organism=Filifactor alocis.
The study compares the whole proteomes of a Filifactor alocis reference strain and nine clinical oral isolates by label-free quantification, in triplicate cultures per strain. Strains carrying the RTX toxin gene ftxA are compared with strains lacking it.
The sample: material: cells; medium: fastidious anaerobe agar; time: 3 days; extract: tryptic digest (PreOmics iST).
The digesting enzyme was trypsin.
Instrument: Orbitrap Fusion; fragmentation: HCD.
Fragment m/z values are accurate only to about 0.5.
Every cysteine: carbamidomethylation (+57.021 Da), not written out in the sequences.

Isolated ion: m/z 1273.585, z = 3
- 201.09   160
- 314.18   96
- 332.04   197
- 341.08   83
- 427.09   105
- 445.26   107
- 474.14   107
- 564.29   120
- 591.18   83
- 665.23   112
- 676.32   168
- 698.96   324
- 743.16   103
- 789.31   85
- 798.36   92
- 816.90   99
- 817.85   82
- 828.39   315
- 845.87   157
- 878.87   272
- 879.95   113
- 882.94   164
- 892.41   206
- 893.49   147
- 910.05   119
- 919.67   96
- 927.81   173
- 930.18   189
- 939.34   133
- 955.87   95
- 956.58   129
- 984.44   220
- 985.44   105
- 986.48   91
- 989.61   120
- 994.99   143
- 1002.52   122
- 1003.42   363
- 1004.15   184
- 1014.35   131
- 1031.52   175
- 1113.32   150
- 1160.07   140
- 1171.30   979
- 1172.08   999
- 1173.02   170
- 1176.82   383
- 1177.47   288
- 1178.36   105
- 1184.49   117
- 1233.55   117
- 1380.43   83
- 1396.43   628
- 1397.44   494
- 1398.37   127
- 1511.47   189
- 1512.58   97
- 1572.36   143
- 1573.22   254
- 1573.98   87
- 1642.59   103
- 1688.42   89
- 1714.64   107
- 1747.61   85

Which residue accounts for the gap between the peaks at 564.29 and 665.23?
A gap of 100.94 fits threonine (T), residue mass 101.05.

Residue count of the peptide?
36 residues.

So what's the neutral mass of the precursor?
3817.733 Da, where the mass equals 3 times (m/z − 1.00728).

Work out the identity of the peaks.
564.29 is y6+ | 665.23 is y7+ +T | 828.39 is y8+ +Y | 984.44 is y10+ +GV | 1184.49 is y12+ +AE | 1396.43 is y14+ +PD | 698.96 is y14++ | 1511.47 is y15+ +D | 1642.59 is y16+ +M | 1380.43 is y26++ | 1572.36 is y30++ | 332.04 is b3+ +EAM | 676.32 is b6+ +LCA | 1004.15 is b18++ | 314.18 is b3-H2O+ | 427.09 is b4-H2O+ | 994.99 is b18-H2O++ | 201.09 is b2+ or y2-NH3+ | 445.26 is b4+ or y5-H2O+ | 1113.32 is y11+ or y22-H2O++ | 985.44 is y10+ isotope | 1397.44 is y14+ isotope | 1512.58 is y15+ isotope

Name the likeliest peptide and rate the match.
EAMLCAPATDNRMDLFLGVAMDPDAEGVYTTGTSAK - very high

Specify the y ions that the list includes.
y6, y7, y8, y10, y12, y14, y15, y16, y26 and y30.